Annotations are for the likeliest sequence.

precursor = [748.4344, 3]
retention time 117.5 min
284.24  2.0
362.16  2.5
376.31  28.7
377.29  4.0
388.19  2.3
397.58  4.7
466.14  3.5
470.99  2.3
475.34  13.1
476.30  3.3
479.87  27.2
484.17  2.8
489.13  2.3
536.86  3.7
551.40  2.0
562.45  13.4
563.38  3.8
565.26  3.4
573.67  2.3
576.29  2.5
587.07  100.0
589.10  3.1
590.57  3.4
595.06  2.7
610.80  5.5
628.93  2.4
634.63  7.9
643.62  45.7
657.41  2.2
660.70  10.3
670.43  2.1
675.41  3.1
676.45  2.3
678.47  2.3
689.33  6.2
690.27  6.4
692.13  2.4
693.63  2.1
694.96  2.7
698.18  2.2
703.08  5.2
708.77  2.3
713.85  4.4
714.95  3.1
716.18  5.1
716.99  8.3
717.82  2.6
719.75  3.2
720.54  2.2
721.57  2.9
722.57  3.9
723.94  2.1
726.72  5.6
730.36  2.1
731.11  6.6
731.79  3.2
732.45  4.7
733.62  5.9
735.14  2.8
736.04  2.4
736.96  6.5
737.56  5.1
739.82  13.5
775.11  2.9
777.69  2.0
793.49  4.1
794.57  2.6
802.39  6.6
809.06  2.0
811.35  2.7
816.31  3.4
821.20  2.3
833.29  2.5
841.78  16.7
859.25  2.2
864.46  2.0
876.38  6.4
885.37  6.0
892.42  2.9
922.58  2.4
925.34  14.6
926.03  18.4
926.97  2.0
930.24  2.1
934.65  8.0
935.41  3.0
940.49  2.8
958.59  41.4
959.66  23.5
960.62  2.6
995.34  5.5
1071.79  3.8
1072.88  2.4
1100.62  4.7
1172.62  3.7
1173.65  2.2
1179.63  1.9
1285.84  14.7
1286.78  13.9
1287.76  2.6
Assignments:
* 376.31 = y1 +K(tmt)
* 475.34 = y2 +V
* 562.45 = y3 +S
* 675.41 = y4 +L
* 732.45 = y5 +G
* 958.59 = y7 +PE
* 479.87 = y7^2
* 1071.79 = y8 +L
* 689.33 = b4
* 802.39 = b5 +I
* 1172.62 = b9
* 587.07 = b9^2
* 1285.84 = b10 +L
* 643.62 = b10^2
* 841.78 = b14^2
* 377.29 = y1 iso1
* 476.30 = y2 iso1
* 563.38 = y3 iso1
* 959.66 = y7 iso1
* 1072.88 = y8 iso1
* 1173.65 = b9 iso1
* 1286.78 = b10 iso1
First choice: (tmt)-C(cam)TVVIQGNALPEGLSVK(tmt)
Confidence: very strong, 99%
Other candidates: none close
Molecular formula: C93[13C]8H173N23[15N]2O29S
Precursor error: +2.4 ppm
Share of listed intensity explained: 55%
Bond coverage: 9 of 16
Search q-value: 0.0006
Measured neutral mass: 2242.281 Da

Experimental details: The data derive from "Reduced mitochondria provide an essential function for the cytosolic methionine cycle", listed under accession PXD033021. The material is from Paratrimastix pyriformis. Sample conditions: material: cells; tmt channels: differential centrifugation subcellular fractions (LOPIT). The enzyme used for digestion was trypsin. Fragmentation: CID; instrument: Orbitrap Fusion. The fragment scans are low resolution (about ±0.5 m/z).